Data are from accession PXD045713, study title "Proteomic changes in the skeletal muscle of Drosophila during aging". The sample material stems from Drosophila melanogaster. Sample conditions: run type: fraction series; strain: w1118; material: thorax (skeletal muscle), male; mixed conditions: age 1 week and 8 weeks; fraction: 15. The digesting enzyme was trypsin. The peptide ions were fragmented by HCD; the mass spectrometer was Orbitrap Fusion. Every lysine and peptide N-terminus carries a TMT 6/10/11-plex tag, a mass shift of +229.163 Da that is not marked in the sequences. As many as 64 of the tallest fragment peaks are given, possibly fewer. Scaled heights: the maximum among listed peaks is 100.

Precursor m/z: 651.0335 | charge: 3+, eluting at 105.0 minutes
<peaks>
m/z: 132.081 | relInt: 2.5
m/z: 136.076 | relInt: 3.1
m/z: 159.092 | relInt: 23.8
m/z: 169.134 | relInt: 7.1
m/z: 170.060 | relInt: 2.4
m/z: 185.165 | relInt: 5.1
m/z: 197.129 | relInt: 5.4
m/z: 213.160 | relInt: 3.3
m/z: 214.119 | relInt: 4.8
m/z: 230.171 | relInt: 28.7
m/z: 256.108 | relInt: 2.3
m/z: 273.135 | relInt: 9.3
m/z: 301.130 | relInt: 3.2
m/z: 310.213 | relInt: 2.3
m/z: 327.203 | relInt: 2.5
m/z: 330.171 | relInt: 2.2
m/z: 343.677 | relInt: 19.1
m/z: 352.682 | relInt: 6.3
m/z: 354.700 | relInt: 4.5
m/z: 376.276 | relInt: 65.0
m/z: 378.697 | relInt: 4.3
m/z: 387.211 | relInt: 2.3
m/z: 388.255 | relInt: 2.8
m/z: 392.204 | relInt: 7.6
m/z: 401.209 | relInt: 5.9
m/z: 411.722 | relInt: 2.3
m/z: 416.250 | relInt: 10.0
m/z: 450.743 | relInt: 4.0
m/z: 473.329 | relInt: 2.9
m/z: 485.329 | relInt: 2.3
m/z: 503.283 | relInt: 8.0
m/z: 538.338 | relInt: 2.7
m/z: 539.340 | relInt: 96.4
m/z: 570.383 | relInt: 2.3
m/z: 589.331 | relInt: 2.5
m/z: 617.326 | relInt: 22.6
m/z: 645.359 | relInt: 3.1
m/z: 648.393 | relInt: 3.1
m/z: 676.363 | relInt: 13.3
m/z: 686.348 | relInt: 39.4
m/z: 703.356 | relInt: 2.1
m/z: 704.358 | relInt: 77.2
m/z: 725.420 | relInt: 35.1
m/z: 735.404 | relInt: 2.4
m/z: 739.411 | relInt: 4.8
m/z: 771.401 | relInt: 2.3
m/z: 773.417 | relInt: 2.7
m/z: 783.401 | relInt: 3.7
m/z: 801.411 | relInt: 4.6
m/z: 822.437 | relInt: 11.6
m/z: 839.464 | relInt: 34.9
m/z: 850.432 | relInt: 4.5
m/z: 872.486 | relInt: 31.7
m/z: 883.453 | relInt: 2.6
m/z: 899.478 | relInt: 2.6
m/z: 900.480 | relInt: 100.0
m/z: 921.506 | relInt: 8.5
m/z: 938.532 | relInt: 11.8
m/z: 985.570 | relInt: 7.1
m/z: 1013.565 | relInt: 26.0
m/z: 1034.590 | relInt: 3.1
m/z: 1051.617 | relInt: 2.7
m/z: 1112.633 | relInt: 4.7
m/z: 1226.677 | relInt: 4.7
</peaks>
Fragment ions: 376.28 y1 +K, 539.34 y2 +Y, 725.42 y3 +W, 839.46 y4 +N, 938.53 y5 +V, 1051.62 y6 +I, 416.25 b1 +W, 503.28 b2 +S, 617.33 b3 +N, 704.36 b4 +S, 801.41 b5 +P, 900.48 b6 +V, 1013.57 b7 +I, 1112.63 b8 +V, 1226.68 b9 +N, 354.70 y3-NH3²⁺, 822.44 y4-NH3, 411.72 y4-NH3²⁺, 921.51 y5-NH3, 1034.59 y6-NH3, 686.35 b4-H2O, 783.40 b5-H2O, 883.45 b6-NH3, 388.26 a1, 589.33 a3, 676.36 a4, 773.42 a5, 872.49 a6, 985.57 a7, 645.36 p-NH3³⁺, 169.13 int. PV-CO, 185.17 int. VI-CO, 197.13 int. PV, 213.16 int. VI, 214.12 int. VN, 273.14 int. NW-CO, 301.13 int. NW, 310.21 int. PVI, 327.20 int. IVN, 136.08 Y immonium, 159.09 W immonium, 230.17 cleaved tag
Possible peptides: {"WSNSPVIVNWYK": "very high"}
Elemental formula: C88[13C]8H141N19[15N]2O22 | Calculated mass: 1950.0769 Da | Share of listed intensity explained: 89% | Bonds covered: 11 of 11 | Species: Drosophila melanogaster | Measured neutral mass: 1950.079 Da | Residues whose order the peaks leave open: none